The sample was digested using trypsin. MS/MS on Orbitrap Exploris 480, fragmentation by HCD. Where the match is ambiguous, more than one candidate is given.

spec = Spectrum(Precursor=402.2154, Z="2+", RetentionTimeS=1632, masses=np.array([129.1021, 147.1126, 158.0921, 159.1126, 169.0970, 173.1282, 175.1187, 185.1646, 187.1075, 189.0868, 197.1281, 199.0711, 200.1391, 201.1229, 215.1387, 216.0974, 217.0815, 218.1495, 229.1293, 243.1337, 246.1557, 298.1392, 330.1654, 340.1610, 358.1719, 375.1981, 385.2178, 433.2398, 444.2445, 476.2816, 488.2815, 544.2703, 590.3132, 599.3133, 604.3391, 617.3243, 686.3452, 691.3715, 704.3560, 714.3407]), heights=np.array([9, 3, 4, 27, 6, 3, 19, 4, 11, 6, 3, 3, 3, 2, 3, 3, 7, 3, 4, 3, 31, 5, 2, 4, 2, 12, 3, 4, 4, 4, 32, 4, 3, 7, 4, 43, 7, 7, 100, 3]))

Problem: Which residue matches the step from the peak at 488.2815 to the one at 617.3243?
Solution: They sit 129.0428 apart, and that matches glutamate (E) (residue mass 129.0426).

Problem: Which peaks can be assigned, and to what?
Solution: {"y6": 704.3560, "y5": 617.3243, "y4": 488.2815, "y2": 246.1557, "a2": 159.1126, "y1": 175.1187, "y3": 375.1981, "b2": 187.1075, "y6-H2O": 686.3452, "int SE": 217.0815, "y5-H2O": 599.3133, "b2-H2O": 169.0970, "int SE-CO": 189.0868, "b3-H2O": 298.1392, "y2-NH3": 229.1293, "y1-NH3": 158.0921, "int EL": 243.1337, "int SE-H2O": 199.0711, "int EL-CO": 215.1387, "int SEL": 330.1654, "y3-NH3": 358.1719}

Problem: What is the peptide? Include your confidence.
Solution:
#1 VSELEAR, probability 99%

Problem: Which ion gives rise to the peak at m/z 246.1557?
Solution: m/z 246.1557 represents y2, namely the last 2 residues (AR), charge 1+.

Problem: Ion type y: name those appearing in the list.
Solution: y1, y2, y3, y4, y5 and y6.